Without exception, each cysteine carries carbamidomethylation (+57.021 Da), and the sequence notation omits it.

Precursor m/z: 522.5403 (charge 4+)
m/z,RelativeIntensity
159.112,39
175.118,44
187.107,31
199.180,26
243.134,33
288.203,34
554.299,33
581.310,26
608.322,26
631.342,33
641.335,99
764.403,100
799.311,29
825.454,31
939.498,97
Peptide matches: {"VSGGLHGVGVSVVNALSHELR": 0.90}
Error: +1.8 ppm | Share of listed intensity explained: 79% | Source protein: DNA gyrase subunit B (gyrB, Q9I7C2) | Position in protein: 113-133 | Protein's organism: Pseudomonas aeruginosa | Neutral mass: 2086.132 Da | Residues whose order the peaks leave open: V1-S2, G3-G9, V10-V13, A15-L16, H18-E19
Fragment matches:
y1: 175.118
y2: 288.203
y4: 554.299
y5: 641.335
y7: 825.454
y8: 939.498
b2: 187.107
b9: 764.403
a2: 159.112
internal-EL: 243.134

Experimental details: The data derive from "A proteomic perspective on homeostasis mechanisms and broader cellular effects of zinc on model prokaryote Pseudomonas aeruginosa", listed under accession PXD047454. The sample was sourced from Pseudomonas aeruginosa PAO1. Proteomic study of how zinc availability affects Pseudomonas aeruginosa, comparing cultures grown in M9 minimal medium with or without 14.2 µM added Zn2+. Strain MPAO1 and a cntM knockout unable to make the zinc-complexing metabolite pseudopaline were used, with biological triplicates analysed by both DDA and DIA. Sample conditions: material: cells; medium: M9 minimal medium; time: 16 h (mid-log phase). Protein digestion was performed with trypsin. The measurements were made on Q Exactive.